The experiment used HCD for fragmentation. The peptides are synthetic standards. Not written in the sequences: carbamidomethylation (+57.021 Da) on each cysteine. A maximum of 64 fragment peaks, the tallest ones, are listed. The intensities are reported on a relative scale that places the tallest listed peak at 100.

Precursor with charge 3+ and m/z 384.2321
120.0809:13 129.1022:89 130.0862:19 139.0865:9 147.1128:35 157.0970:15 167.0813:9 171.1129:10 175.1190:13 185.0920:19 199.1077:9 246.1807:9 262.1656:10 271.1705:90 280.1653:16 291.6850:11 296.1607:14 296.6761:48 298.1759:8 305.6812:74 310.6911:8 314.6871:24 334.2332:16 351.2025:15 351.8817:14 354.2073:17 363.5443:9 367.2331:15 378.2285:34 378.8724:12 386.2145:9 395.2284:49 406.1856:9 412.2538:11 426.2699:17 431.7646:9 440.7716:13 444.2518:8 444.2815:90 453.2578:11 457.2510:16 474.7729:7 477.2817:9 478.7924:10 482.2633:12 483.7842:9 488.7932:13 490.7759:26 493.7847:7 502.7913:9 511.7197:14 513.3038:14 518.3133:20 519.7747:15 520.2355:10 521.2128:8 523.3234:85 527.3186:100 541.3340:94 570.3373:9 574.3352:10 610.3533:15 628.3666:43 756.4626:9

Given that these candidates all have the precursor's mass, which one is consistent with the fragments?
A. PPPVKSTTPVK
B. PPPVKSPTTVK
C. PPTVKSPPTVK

Best fit: C
Matching b and y ions: 8 for A, 6 for B and 19 for C.

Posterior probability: 0.99
Marked peaks: 527.3186 (y10^2+), 541.3340 (y5), 271.1705 (y5^2+), 444.2815 (y4), 129.1022 (y1-H2O), 523.3234 (b5), 305.6812 (b6^2+), 395.2284 (b4), 296.6761 (b6-H2O^2+), 628.3666 (y6), 147.1128 (y1), 378.2285 (p-H2O^3+), 314.6871 (y6^2+), 518.3133 (y10-H2O^2+), 130.0862 (y1-NH3), 185.0920 (SP internal), 426.2699 (y4-H2O), 354.2073 (b7^2+), 280.1653 (PTV-H2O internal), 157.0970 (SP-CO internal), 610.3533 (b6), 367.2331 (a4), 296.1607 (b3), 351.8817 (y10^3+), 513.3038 (PTVKS internal), 412.2538 (VKSP internal), 453.2578 (b9^2+), 262.1656 (b5^2+), 478.7924 (y9^2+), 171.1129 (PT-CO internal), 246.1807 (y2), 199.1077 (PT internal), 502.7913 (b10^2+), 167.0813 (SP-H2O internal), 756.4626 (y7), 444.2518 (b9-H2O^2+), 298.1759 (PTV internal), 493.7847 (b10-H2O^2+)